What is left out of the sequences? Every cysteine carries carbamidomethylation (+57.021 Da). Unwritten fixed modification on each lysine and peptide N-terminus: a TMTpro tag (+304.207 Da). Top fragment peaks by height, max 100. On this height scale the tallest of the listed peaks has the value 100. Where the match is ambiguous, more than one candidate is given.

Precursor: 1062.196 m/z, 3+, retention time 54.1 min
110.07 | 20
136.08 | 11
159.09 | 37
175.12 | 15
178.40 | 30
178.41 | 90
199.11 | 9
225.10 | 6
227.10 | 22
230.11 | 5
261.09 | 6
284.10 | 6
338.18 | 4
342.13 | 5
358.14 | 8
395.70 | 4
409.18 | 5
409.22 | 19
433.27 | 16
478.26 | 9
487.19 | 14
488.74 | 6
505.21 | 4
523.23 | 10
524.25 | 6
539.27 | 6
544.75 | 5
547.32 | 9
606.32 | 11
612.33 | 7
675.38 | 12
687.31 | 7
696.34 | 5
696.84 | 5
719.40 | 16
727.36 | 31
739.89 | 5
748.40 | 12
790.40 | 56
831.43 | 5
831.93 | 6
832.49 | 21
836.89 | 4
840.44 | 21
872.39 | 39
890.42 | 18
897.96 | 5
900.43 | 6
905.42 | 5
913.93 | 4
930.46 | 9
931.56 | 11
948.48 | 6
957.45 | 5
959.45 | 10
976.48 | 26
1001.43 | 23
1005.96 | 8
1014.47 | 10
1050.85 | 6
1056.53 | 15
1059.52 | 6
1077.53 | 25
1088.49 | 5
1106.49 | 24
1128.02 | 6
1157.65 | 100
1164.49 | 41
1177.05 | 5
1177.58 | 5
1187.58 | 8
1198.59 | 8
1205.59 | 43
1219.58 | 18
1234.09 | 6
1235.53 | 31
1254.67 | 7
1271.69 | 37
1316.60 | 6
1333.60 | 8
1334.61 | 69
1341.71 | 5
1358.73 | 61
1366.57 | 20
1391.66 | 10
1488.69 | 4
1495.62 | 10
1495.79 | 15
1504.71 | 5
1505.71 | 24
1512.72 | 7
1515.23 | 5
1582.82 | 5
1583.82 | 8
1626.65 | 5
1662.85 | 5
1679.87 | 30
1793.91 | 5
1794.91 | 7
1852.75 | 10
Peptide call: QNQDWTQWNPSHSNPEVLLQTTTR
Confidence in the match: firm
Lower-ranked matches: n/a
Modifications: only the fixed ones
Theoretical neutral mass: 3183.5658 Da
Matched intensity: 54%
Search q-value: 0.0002
Protein match: CD44 antigen (CD44, P16070)
Protein's organism: Homo sapiens
Peak identities:
110.07,imm. H
159.09,imm. W
175.12,y1
199.11,int PE-CO
225.10,int SH
227.10,int PE
230.11,int TQ
409.18,int PSHS
433.27,b1
478.26,y4
523.23,int PSHSN
547.32,b2
606.32,y5
675.38,b3
719.40,y6
739.89,y13-NH3 2+
748.40,y13 2+
790.40,b4
831.43,y15-H2O 2+
831.93,y15-NH3 2+
832.49,y7
840.44,y15 2+
905.42,b12-NH3 2+
913.93,b12 2+
931.56,y8
957.45,b13 2+
959.45,b5-NH3
976.48,b5
1005.96,b14-NH3 2+
1014.47,b14 2+
1056.53,p-NH3 3+
1059.52,b6-H2O
1077.53,b6
1157.65,y10
1177.05,b17 2+
1187.58,b7-H2O
1205.59,b7
1254.67,y11-NH3
1271.69,y11
1358.73,y12
1391.66,b8
1488.69,b9-NH3
1495.79,y13
1505.71,b9
1582.82,y14
1583.82,y14 M+1
1662.85,y15-NH3
1679.87,y15
1793.91,y16
1794.91,y16 M+1
Apparently also in the isolation window: SGYDYSELDPEMEMAYEGQYDAYR (3+), giving y2 338.18, y3 409.22, y4 524.25, b3 612.33, y5 687.31, b4 727.36, y7 872.39, b5 890.42, y8 1001.43, b7 1106.49, y9 1164.49, b8 1219.58, y10 1235.53, b9 1334.61, y11 1366.57, y12 1495.62, y13 1626.65, y15 1852.75

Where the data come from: Origin (species): Homo sapiens. Digestion: trypsin. Precursors were fragmented using HCD; instrument: Orbitrap Fusion Lumos.